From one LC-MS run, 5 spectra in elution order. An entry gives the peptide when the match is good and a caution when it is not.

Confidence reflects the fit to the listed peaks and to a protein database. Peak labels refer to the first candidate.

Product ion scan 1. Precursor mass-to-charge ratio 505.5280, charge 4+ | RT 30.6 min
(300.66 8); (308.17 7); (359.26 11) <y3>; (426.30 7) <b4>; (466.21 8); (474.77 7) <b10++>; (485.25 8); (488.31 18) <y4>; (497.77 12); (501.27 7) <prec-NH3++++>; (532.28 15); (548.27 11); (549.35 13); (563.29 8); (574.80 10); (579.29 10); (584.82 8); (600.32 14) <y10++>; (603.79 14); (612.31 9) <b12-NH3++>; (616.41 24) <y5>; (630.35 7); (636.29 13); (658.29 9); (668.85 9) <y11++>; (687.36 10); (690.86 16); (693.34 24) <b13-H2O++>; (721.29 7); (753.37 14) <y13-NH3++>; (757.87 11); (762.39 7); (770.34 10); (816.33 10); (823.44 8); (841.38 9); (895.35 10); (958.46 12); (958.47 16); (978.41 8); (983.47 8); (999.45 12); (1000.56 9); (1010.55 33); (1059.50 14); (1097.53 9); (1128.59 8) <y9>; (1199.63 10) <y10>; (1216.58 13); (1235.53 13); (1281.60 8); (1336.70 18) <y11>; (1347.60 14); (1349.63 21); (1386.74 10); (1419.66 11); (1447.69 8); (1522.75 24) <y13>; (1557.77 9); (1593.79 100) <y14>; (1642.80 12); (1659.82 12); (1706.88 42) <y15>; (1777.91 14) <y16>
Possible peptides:
- KIAIAADHAGYEYKEIVK [confident]

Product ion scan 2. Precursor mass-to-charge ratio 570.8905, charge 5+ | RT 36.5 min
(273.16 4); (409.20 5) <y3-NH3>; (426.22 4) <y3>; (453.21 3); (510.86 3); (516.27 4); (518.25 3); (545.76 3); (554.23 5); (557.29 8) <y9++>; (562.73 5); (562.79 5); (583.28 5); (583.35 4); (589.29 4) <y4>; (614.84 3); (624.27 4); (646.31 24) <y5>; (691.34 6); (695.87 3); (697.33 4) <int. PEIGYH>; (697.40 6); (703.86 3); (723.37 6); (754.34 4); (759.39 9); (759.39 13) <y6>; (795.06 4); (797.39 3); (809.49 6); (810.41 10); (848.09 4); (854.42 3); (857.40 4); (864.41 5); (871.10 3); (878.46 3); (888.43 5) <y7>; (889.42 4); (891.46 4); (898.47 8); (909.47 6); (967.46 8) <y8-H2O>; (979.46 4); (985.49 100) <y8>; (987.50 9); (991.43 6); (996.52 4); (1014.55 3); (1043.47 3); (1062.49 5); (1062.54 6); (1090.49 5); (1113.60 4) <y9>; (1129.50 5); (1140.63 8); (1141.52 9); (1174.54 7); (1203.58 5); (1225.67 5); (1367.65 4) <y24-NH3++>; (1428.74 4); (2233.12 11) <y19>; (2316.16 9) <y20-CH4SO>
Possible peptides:
- VASNVM[Oxidation]VDRPDGGFYLKPEIGYHNR [probable]

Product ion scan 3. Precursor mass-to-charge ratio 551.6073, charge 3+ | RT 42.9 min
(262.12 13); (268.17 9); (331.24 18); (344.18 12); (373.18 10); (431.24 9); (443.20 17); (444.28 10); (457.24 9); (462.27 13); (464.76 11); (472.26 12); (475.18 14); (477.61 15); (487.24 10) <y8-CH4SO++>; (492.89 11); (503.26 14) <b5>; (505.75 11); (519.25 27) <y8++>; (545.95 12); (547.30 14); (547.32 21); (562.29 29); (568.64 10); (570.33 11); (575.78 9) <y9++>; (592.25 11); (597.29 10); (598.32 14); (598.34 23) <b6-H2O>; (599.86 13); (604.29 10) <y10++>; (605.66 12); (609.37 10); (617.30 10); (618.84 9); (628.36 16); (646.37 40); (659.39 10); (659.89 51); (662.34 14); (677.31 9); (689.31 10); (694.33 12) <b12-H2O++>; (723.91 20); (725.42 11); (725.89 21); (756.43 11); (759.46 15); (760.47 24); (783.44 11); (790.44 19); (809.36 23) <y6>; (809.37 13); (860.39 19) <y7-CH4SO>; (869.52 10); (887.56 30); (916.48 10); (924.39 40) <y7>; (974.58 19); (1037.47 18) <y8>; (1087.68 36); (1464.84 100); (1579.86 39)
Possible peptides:
- QLGFGILDM[Oxidation]NYHTK [probable]

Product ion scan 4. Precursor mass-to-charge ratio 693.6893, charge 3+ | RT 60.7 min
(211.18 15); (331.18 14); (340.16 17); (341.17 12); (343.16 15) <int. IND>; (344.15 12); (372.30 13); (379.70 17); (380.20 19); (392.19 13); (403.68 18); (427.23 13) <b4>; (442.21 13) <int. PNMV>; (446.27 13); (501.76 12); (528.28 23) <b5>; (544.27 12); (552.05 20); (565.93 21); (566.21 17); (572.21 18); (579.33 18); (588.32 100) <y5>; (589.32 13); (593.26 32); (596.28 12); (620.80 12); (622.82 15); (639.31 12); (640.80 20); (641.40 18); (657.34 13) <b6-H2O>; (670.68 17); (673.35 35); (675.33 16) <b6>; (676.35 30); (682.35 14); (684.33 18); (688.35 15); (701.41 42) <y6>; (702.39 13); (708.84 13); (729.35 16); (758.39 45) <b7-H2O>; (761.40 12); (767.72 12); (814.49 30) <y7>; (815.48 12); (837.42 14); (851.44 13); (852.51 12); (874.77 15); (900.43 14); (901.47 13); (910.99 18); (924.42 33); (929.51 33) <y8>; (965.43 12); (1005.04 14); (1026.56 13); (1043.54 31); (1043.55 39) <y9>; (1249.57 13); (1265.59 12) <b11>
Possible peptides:
- QGLQTFTM[Oxidation]INDLIPNMVK [probable]

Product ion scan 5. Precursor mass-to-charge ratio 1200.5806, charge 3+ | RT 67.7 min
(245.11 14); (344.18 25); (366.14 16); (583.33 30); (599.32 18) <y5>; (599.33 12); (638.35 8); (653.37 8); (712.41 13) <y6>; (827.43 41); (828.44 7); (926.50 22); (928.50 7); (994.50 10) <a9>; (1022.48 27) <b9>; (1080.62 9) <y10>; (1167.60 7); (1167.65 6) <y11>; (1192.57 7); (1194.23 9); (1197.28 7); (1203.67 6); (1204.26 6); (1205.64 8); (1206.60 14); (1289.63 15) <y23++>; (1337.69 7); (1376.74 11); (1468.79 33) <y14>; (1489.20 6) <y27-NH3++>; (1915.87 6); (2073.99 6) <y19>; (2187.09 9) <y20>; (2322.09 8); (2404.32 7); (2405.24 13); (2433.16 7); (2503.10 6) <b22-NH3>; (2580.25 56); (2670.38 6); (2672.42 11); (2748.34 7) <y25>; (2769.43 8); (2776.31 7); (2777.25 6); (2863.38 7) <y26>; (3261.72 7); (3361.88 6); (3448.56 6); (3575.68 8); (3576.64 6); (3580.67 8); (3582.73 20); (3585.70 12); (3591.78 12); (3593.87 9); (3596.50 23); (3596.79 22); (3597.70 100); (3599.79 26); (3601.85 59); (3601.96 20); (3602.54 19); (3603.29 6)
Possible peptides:
- SEYILMDGIPYMLEM[Oxidation]NTNPGFSPASILPQQAR [likely]
- SEYILMDGIPYM[Oxidation]LEMNTNPGFSPASILPQQAR [unlikely]
The fragments leave the site open.

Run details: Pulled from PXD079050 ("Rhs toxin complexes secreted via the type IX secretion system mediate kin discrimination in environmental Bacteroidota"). The sample is from Chryseobacterium nematophagum. Protease used: trypsin. Acquired on timsTOF HT.